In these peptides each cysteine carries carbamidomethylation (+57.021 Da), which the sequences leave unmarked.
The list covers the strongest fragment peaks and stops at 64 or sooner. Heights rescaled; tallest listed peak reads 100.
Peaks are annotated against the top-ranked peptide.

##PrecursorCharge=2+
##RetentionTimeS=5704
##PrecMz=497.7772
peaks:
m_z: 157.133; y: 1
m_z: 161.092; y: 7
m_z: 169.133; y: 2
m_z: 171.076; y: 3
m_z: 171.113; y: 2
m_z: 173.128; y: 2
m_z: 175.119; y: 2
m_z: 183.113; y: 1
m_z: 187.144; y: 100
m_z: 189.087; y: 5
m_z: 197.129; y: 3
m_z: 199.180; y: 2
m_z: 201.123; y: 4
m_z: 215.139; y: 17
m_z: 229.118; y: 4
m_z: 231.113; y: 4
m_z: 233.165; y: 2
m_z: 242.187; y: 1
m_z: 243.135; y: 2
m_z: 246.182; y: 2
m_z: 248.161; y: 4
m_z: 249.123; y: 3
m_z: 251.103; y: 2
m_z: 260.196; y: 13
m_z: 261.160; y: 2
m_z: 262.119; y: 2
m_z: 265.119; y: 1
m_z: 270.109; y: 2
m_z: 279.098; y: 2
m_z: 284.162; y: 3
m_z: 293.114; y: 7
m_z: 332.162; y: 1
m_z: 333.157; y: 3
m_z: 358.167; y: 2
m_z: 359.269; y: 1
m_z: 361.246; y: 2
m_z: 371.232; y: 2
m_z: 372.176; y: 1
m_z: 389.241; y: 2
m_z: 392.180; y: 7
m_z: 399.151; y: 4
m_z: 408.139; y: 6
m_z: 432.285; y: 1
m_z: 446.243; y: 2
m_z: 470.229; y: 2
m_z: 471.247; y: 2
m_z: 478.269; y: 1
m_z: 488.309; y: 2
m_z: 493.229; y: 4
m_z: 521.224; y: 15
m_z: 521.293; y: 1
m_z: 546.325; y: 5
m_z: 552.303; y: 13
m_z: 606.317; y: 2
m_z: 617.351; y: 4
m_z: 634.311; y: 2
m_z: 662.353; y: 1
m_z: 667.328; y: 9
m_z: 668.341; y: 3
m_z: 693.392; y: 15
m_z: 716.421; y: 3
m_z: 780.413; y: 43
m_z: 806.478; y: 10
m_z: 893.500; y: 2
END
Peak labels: 260.196 (y2 +IK) | 389.241 (y3 +E) | 552.303 (y4 +Y) | 667.328 (y5 +D) | 780.413 (y6 +L) | 893.500 (y7 +I) | 215.139 (b2 +TI) | 606.317 (b5 +LDY) | 242.187 (y2-H2O) | 371.232 (y3-H2O) | 197.129 (b2-H2O) | 187.144 (a2) | 201.123 (LD-CO internal) | 229.118 (LD internal) | 243.135 (EI internal) | 251.103 (DY-CO internal) | 265.119 (YE-CO internal) | 279.098 (DY internal) | 293.114 (YE internal) | 392.180 (LDY internal) | 408.139 (DYE internal) | 521.224 (LDYE internal)
Plausible peptides:
- TILDYEIK | secure
Modifications: none; Calculated monoisotopic mass: 993.5383 Da; Precursor mass error: +1.6 ppm; Explained intensity: 67%; Bonds covered: 6 of 7; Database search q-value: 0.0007; Organism: Aquifex aeolicus
Likely co-fragmented peptide: STLFNALTK (2+), giving 189.087 (b2) | 248.161 (y2) | 361.246 (y3) | 432.285 (y4) | 546.325 (y5) | 693.392 (y6) | 806.478 (y7)

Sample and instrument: Organism(s): Aquifex aeolicus. Recorded for this sample: strain: VF5; material: cells; medium: SME mineral medium with thiosulfate under H2/CO2; time: late exponential phase; extract: total protein extract (5% SDS), S-Trap digestion. Digest: trypsin. Instrument used: Q Exactive. Fragmentation used: HCD.